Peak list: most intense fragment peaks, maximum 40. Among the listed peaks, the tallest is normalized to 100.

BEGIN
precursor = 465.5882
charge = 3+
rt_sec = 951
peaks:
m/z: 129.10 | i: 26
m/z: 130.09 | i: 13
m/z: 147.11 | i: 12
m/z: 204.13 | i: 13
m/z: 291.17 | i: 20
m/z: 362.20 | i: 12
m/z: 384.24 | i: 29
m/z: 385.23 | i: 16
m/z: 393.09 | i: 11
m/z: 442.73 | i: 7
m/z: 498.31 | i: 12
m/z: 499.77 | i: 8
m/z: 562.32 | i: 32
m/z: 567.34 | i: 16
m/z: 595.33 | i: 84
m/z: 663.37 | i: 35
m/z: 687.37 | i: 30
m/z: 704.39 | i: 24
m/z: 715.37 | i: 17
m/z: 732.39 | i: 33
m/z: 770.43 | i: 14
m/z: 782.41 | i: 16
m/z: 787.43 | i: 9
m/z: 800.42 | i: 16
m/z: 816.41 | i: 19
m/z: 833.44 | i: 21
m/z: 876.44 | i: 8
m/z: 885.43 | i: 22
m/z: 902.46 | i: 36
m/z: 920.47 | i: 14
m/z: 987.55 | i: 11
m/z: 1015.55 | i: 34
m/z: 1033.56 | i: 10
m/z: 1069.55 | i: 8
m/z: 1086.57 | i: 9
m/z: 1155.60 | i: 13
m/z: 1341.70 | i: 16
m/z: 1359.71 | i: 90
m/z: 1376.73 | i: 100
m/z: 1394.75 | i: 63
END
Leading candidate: RGVAPNHTSLASGK, probability 99%
Mods: none
Formula: C58H99N21O19
Calculated mass: 1393.7426 Da
Precursor mass error: +0.1 ppm
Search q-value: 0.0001
Species: Plasmodium falciparum
Observed mass: 1393.743 Da
Order not shown by the fragments: R1-A4, P5-N6
Marked peaks:
mz,ion
595.33,b6
1394.75,precursor
902.46,b9-H2O
663.37,y7
1015.55,b10-H2O
732.39,b7
562.32,y6
384.24,b4
129.10,y1-H2O
704.39,a7
833.44,b8
291.17,y3
816.41,b8-NH3
567.34,a6
782.41,y8-H2O
800.42,y8
920.47,b9
130.09,y1-NH3
204.13,y2
147.11,y1
362.20,y4
1033.56,b10
1086.57,b11-H2O

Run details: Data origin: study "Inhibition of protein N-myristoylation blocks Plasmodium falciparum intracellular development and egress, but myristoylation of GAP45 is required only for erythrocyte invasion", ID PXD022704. Sample source (organism): Plasmodium falciparum 3D7. Recorded for this sample: strain: 3D7; material: schizont-stage parasites (saponin-lysed infected erythrocytes); treatment: vehicle (DMSO); time: 11 hours labelling, 34 to 45 hours post-invasion; medium: RPMI 1640 with Albumax II; extract: YnMyr-labelled proteins, neutravidin enriched. The enzyme used for digestion was trypsin. Tandem mass spectra were obtained on Q Exactive.